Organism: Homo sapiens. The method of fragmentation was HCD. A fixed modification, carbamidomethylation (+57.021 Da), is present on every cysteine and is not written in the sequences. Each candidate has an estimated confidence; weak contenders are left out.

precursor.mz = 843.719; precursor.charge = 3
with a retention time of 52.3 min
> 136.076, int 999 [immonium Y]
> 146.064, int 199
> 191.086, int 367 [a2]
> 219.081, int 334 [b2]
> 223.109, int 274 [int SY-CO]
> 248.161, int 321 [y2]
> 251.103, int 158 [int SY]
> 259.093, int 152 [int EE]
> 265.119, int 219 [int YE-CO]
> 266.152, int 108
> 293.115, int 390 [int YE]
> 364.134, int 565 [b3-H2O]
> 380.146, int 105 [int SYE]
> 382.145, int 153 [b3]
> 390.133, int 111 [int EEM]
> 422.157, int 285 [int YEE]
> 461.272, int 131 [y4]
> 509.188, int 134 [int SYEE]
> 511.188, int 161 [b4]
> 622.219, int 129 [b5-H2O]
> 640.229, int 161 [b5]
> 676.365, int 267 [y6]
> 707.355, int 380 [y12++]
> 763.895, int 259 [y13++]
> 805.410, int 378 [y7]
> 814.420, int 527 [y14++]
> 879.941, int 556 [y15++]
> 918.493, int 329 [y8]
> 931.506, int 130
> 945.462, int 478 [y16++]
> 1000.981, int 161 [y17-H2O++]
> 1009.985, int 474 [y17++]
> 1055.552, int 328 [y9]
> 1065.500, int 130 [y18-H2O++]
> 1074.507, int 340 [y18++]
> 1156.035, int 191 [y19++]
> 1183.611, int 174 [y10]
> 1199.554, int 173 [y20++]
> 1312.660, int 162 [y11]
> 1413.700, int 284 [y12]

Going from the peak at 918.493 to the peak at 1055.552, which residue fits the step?
For a gap of 137.059, the match is histidine (H), with residue mass 137.059.

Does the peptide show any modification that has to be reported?
No, none.

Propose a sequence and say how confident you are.
MSYEEMMTLTEQHLESQNVTK
Chance of being right: 99%

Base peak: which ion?
The peak at m/z 136.076 is the ion immonium Y, which here means the immonium ion of tyrosine.

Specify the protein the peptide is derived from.
Protein Smaug homolog 2 (SAMD4B, Q5PRF9), residues 323 to 343.